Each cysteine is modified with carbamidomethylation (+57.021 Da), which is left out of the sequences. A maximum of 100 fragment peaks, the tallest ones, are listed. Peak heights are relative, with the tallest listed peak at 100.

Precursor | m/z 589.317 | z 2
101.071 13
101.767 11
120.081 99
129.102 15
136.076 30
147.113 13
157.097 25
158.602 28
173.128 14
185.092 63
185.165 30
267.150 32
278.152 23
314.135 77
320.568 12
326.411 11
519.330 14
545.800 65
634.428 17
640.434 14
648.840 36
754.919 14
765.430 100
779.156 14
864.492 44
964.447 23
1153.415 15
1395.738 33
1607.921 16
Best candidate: SPEVFNLIMK - secure, 99%
Molecular formula: C54H88N12O15S
Calculated mass: 1176.6213 Da
Share of listed intensity explained: 58%
Backbone bonds with an ion: 6 of 9
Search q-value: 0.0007
Precursor neutral mass: 1176.619 Da
Order not shown by the fragments: F5-I8
Ions assigned:
765.430 y6
120.081 immonium F
314.135 b3
545.800 y9^2
185.092 b2
864.492 y7
157.097 a2
278.152 y2
129.102 y1-H2O
147.113 y1

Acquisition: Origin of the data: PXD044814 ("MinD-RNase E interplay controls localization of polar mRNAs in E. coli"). The sample is from Escherichia coli. The sample: strain: chi1488 (minicell-producing); material: minicells (cell poles); extract: anti-GFP pull-down of MS2-GFP-bound RNA, on-bead tryptic digest. The sample was digested using trypsin. Instrument used: Q Exactive Plus. Processing: isotope clusters collapsed and converted to charge 1; other peaks left as measured.